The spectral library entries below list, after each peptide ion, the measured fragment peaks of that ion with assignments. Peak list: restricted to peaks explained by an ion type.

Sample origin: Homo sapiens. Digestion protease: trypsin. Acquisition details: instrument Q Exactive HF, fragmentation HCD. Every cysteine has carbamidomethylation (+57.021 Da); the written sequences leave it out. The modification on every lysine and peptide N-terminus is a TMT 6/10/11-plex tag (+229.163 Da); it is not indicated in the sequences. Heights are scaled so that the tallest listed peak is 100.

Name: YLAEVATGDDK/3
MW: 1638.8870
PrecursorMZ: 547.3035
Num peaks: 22
136.08 63 Y immonium
173.06 5 internal-GD
185.13 6 internal-LA
203.07 10 internal-DD-CO
230.17 79 whole tag
231.06 16 internal-DD
294.67 13 y3-H2O^2+
365.24 7 a1
376.28 74 y1
393.23 21 b1
491.30 31 y2
506.32 31 b2
577.35 46 b3
588.32 25 y3-H2O
606.33 18 y3
663.35 24 y4
678.40 17 a4
706.40 100 b4
764.40 8 y5
805.47 16 b5
934.50 5 y7
935.50 5 y7 isotope
Estimated probability: 99%